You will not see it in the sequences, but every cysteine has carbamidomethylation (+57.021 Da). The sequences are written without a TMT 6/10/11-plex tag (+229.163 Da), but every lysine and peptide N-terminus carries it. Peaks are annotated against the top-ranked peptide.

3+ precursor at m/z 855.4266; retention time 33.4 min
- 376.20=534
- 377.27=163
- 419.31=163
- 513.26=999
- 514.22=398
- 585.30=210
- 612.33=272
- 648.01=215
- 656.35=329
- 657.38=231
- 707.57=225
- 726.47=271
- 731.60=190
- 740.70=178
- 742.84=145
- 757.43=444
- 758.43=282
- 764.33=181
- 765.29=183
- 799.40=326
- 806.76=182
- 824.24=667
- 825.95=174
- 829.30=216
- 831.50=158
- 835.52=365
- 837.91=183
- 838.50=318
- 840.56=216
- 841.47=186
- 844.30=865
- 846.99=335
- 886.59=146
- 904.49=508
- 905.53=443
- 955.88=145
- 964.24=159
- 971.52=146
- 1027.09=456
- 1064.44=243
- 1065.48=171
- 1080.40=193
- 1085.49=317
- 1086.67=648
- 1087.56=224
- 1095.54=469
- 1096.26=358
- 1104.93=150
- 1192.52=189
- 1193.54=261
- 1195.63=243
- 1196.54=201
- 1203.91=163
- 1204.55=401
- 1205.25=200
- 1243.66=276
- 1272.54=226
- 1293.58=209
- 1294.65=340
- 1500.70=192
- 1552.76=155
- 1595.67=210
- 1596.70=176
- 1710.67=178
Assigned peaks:
m/z 376.20: y1
m/z 377.27: y1 M+1
m/z 513.26: y2
m/z 514.22: y2 M+1
m/z 585.30: b3
m/z 612.33: y3
m/z 656.35: b4
m/z 726.47: y4
m/z 740.70: b10^2
m/z 757.43: b5
m/z 758.43: b5 M+1
m/z 904.49: b6 or y12^2
m/z 1064.44: b7
m/z 1065.48: b7 M+1
m/z 1085.49: y7
m/z 1192.52: b8
m/z 1293.58: b9
m/z 1500.70: y10
Call: QNLATFCQTWDDENVHK 0.99
Modifications: only the fixed ones | Elemental formula: C106[13C]8H172N28[15N]2O35S | Theoretical neutral mass: 2563.2531 Da | Precursor mass error: +1.9 ppm | Matched intensity: 32% | Observed mass: 2563.258 Da

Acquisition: Sample species: Escherichia coli. Protease: trypsin. Instrument and fragmentation method: Orbitrap Fusion, CID. Fragment tolerance: 0.5 m/z.